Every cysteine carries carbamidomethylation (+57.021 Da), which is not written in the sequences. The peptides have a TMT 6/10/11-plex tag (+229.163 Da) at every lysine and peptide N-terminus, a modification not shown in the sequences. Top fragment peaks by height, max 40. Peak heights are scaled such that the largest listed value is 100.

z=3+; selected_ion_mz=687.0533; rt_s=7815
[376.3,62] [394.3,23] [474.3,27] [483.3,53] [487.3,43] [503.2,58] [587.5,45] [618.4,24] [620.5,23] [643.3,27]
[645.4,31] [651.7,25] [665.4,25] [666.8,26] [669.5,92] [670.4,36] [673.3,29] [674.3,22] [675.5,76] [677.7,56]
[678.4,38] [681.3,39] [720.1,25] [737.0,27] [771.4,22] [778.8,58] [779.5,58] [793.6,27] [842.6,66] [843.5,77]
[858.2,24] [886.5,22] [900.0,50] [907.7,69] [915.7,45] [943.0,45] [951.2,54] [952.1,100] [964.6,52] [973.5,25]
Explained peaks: y4 (503.2) | y5 +D (618.4) | y11++ (737.0) | y12++ +I (793.6) | y13++ +E (858.2) | b2 +DE (474.3) | b3 +I (587.5) | b5 +LA (771.4) | b6 +A (842.6) | b11++ (843.5) | b12++ +Q (907.7) | b13++ +A (943.0) | p-H2O+++ (681.3)
Hits: {"DEILAALEKDEQAR": "confident"}
Calculated mass: 2058.1363 Da
Precursor error: +0.9 ppm
Explained intensity: 32%
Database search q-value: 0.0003
Taxon: Homo sapiens

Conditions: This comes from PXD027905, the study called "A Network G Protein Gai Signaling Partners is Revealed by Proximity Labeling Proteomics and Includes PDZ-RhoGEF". The sample was sourced from Homo sapiens. Proteolysis was carried out with trypsin. Tandem mass spectra were obtained on Orbitrap Fusion by means of CID fragmentation. The fragment scans are low resolution (about ±0.5 m/z).